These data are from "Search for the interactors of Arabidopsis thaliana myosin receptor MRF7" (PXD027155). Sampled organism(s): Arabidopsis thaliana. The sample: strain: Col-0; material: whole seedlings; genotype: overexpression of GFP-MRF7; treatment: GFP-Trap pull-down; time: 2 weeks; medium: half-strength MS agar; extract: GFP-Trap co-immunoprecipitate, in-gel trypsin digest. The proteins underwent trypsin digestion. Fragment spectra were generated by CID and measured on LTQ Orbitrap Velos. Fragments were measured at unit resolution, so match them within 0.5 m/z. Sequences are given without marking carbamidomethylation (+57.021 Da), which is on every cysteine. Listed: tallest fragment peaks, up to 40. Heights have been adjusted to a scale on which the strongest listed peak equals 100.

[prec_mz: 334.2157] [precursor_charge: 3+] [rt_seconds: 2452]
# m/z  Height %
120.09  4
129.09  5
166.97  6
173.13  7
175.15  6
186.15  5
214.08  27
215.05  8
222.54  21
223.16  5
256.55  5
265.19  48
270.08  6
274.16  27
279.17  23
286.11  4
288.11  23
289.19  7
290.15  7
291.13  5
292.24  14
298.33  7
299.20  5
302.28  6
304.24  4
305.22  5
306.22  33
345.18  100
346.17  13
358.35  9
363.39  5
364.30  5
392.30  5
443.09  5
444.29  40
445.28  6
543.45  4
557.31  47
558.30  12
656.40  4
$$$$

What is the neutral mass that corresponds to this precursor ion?
In daltons, 999.625, from (m/z − 1.00728) × 3.

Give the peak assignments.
[(173.13, "y3++"), (175.15, "y1"), (222.54, "y4++ or b4++"), (274.16, "y2"), (279.17, "y5++ or b5++"), (345.18, "y3"), (363.39, "y7++"), (444.29, "y4"), (445.28, "y4 M+1"), (557.31, "y5 or b5"), (656.40, "b6")]

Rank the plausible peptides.
FKPALVAVR, probability 99%

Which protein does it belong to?
1-deoxy-D-xylulose 5-phosphate reductoisomerase, chloroplastic (DXR, Q9XFS9), residues 128 to 136; number of other genes with the same peptide: 4.